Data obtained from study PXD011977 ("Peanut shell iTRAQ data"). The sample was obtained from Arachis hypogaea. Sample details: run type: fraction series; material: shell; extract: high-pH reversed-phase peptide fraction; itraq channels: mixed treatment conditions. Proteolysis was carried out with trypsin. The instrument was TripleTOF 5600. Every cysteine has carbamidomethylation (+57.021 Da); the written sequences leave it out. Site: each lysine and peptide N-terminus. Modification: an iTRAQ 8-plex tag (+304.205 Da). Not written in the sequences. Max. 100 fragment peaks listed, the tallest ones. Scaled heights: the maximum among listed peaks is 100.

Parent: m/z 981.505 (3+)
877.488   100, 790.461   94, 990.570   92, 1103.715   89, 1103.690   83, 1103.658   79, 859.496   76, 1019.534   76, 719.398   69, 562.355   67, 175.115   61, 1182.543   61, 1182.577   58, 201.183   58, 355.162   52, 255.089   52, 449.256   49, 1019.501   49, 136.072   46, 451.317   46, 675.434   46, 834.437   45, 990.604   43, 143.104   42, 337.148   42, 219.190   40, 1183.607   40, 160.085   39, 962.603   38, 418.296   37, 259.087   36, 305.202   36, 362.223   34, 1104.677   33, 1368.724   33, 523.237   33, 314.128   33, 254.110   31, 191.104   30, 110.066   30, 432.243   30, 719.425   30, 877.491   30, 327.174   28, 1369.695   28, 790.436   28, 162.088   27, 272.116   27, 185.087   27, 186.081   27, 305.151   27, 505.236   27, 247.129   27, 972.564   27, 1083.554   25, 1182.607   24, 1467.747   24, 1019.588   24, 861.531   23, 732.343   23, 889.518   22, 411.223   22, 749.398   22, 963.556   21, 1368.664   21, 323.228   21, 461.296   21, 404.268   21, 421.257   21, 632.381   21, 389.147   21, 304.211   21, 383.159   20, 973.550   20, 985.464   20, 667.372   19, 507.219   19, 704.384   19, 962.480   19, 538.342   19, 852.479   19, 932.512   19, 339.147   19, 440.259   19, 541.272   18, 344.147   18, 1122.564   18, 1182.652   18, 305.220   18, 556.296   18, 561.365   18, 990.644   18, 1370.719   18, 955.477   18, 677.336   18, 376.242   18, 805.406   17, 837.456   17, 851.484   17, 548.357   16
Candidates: {"GSLLDSLLPSSTVSVYGQDSSLSAVR": "almost certain"}
Chemical formula: C120[13C]7H212N33[15N]O45
Calculated mass: 2941.5551 Da
Matched intensity: 25%
Bond coverage: 14 of 25
Precursor neutral mass: 2941.493 Da
Order not fixed by the main ion series: G1-L3, P9-T12, S14-V15, S21-R26
Ions assigned:
- 562.355: b3
- 632.381: y6
- 675.434: b4
- 719.398: y7
- 790.461: b5
- 834.437: y8
- 859.496: b6-18
- 877.491: b6
- 962.480: y9
- 972.564: b7-18
- 990.570: b7
- 1019.501: y10
- 1103.658: b8
- 1182.577: y11
- 1182.607: y23-17(2+)
- 1368.664: y13
- 1467.747: y14